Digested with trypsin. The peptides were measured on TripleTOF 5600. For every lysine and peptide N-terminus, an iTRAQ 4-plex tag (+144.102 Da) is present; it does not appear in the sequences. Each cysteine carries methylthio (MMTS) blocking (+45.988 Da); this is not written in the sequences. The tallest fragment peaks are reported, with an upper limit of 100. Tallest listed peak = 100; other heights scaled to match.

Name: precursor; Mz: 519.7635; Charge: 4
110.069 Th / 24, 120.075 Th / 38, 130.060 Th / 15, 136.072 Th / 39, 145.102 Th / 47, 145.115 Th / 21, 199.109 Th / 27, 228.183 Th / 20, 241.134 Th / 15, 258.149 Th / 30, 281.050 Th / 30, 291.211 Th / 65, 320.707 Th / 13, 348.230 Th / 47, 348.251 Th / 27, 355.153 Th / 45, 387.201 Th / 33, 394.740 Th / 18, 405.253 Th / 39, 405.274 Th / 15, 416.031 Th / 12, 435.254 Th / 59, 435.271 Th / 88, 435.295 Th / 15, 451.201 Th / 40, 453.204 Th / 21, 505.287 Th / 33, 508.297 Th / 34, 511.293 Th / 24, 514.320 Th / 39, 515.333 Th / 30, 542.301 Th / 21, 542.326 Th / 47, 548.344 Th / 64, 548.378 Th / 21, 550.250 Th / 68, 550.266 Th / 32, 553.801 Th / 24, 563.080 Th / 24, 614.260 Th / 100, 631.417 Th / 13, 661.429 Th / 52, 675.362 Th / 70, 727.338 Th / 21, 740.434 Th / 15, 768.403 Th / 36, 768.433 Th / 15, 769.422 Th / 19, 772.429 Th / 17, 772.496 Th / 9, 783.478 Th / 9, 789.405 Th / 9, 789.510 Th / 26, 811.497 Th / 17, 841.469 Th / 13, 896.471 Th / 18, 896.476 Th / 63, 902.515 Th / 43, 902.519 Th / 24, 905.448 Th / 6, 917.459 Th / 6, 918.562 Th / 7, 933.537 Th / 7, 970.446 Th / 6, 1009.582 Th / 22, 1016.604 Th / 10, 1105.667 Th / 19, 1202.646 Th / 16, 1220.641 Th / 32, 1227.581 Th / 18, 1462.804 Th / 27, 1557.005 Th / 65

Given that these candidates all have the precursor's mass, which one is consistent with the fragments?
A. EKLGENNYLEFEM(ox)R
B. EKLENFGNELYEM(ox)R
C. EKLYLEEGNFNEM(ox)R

B, which is EKLENFGNELYEM(ox)R.

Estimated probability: 0.99
Assignments:
- y(3)-CH4SO, 387.201
- b(4)++, 394.740
- y(3), 451.201
- y(4)-CH4SO, 550.266
- b(7)++, 553.801
- y(4), 614.260
- b(9)++, 675.362
- y(5), 727.338
- b(5), 902.519
- y(7), 970.446
- b(8)-H2O, 1202.646
- b(8), 1220.641
- b(10), 1462.804